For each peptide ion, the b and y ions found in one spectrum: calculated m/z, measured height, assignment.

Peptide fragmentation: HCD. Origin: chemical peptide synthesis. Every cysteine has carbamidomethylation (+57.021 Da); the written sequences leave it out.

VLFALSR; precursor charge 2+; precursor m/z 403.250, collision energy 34
175.119 140 y1+
213.160 160 b2+
262.151 50 y2+
375.235 130 y3+
446.272 350 y4+
593.341 999 y5+
706.425 170 y6+

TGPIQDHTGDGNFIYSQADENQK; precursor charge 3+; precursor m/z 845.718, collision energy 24
147.113 30 y1+
159.076 10 b2+
256.129 20 b3+
275.171 30 y2+
369.213 30 b4+
389.214 80 y3+
416.693 30 y7++
460.209 40 y8++
497.272 20 b5+
511.731 20 b10++
518.257 70 y4+
541.741 150 y9++
597.263 460 b12++
633.284 200 y5+
670.797 999 b13++
704.321 350 y6+
727.339 310 b14++
728.839 10 y12++
749.358 20 b7+
808.871 100 b15++
832.380 190 y7+
843.374 30 y15++
850.405 20 b8+
852.387 50 b16++
907.427 30 b9+
916.416 30 b17++
919.412 619 y8+
951.935 30 b18++
1009.448 10 b19++
1019.940 20 y18++
1022.454 40 b10+
1073.969 10 b20++
1079.475 20 b11+
1082.475 959 y9+
1083.970 20 y19++
1189.038 20 y21++
1193.518 100 b12+
1195.020 10 b22++
1195.559 170 y10+
1340.587 130 b13+
1342.627 40 y11+
1453.671 110 b14+
1616.734 20 b15+

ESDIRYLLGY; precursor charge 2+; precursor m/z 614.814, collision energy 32
182.081 979 y1+
217.082 30 b2+
239.103 999 y2+
332.109 30 b3+
352.187 110 y3+
382.682 10 b6++
439.224 30 b7++
601.294 140 b5+
764.357 180 b6+
784.435 180 y6+
877.441 519 b7+
897.519 130 y7+
990.525 549 b8+
1012.546 180 y8+
1047.547 260 b9+
1099.578 70 y9+

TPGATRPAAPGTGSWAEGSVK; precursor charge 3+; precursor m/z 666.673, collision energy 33
147.113 180 y1+
199.108 210 b2+
246.181 80 y2+
256.129 110 b3+
327.166 30 b4+
333.213 60 y3+
376.706 20 b8++
388.701 10 y7++
390.235 220 y4+
412.225 40 b9++
489.262 60 b11++
519.277 180 y5+
539.786 20 b12++
568.296 30 b13++
584.315 40 b6+
588.288 310 y12++
590.314 360 y6+
611.812 30 b14++
740.371 20 b16++
752.405 60 b8+
776.394 190 y7+
785.902 40 y16++
804.892 20 b17++
823.442 320 b9+
836.426 140 y17++
863.426 180 y8+
871.945 170 y18++
900.455 999 y19++
920.447 280 y9+
948.982 200 y20++
977.516 70 b11+
1021.495 120 y10+
1078.516 230 y11+
1135.585 20 b13+
1175.569 160 y12+
1222.617 30 b14+
1246.606 20 y13+
1414.696 40 y15+

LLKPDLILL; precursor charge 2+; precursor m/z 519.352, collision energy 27
132.102 150 y1+
227.175 70 b2+
245.186 539 y2+
340.721 10 b6++
355.270 20 b3+
397.263 50 b7++
453.805 50 b8++
567.350 170 b5+
680.434 300 b6+
683.434 30 y6+
793.518 999 b7+
811.529 150 y7+
906.602 210 b8+
924.613 30 y8+

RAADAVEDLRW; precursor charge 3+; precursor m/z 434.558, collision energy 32
205.097 50 y1+
299.183 20 b3+
361.198 100 y2+
414.210 929 b4+
474.282 559 y3+
485.247 999 b5+
584.315 190 b6+
589.309 250 y4+
713.358 20 b7+
718.352 420 y5+
817.420 30 y6+
828.385 20 b8+

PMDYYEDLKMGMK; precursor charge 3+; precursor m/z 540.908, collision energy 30
147.113 493 y1+
229.101 324 b2+
278.153 104 y2+
297.659 78 y5++
335.175 298 y3+
344.127 649 b3+
354.201 739 y6++
411.714 169 y7++
466.215 921 y4+
476.236 65 y8++
507.191 519 b4+
557.767 493 y9++
594.310 623 y5+
639.299 532 y10++
670.254 260 b5+
672.286 65 b11++
696.812 999 y11++
707.394 350 y6+
762.333 869 y12++
799.297 169 b6+
822.421 675 y7+
914.324 415 b7+
951.464 739 y8+
1027.408 52 b8+
1114.527 506 y9+
1277.590 65 y10+
1392.617 65 y11+

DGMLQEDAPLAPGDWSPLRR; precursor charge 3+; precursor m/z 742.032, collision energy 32
173.056 20 b2+
175.119 140 y1+
304.096 579 b3+
407.738 100 y6++
417.180 100 b4+
542.288 290 y9++
545.239 20 b5+
577.807 100 y10++
634.349 60 y11++
674.281 20 b6+
682.875 689 y12++
718.394 999 y13++
775.907 539 y14++
814.468 260 y6+
840.429 859 y15++
860.345 20 b8+
904.458 659 y16++
961.000 270 y17++
1083.569 60 y9+